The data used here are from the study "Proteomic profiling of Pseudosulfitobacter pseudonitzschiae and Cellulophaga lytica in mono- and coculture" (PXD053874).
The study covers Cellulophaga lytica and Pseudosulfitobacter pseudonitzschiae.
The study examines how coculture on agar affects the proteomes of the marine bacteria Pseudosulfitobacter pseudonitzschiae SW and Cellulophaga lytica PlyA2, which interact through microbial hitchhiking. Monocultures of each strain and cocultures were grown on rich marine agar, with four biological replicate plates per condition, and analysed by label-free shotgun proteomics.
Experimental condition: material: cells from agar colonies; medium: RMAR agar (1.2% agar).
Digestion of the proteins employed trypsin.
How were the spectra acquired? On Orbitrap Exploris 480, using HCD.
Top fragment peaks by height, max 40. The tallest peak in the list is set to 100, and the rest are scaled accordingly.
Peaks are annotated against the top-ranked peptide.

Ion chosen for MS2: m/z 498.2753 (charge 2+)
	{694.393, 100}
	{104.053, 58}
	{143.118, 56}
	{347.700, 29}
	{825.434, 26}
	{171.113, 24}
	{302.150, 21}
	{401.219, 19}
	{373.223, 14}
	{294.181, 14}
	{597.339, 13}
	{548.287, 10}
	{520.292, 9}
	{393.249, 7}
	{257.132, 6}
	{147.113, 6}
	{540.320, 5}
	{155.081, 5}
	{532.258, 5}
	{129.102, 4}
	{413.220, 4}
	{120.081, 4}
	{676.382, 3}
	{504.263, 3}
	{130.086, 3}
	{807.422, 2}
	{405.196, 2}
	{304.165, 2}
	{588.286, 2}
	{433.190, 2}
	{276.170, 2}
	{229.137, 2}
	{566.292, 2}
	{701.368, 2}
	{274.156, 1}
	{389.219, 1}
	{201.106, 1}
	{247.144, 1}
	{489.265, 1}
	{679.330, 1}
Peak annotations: 694.393 y6, 104.053 M immonium, 143.118 a2, 347.700 y6++, 825.434 y7, 171.113 b2, 302.150 b3, 401.219 int(PGFV), 294.181 y2, 597.339 y5, 548.287 int(PGFVF), 393.249 y3, 147.113 y1, 540.320 y4, 155.081 int(PG), 129.102 y1-H2O, 413.220 y7++, 120.081 F immonium, 130.086 y1-NH3, 304.165 int(GFV), 433.190 int(MPGF), 276.170 y2-H2O, 274.156 a3, 247.144 int(FV), 489.265 precursor-H2O++
Sequence: GIMPGFVFK (firm)
PTMs: none
Calculated monoisotopic mass: 994.5310 Da
Matched intensity: 88%
Cleavages seen: 7 of 8
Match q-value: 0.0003
Source protein: Succinate--CoA ligase [ADP-forming] subunit alpha (sucD, F0RCP9)
Residues: 136-144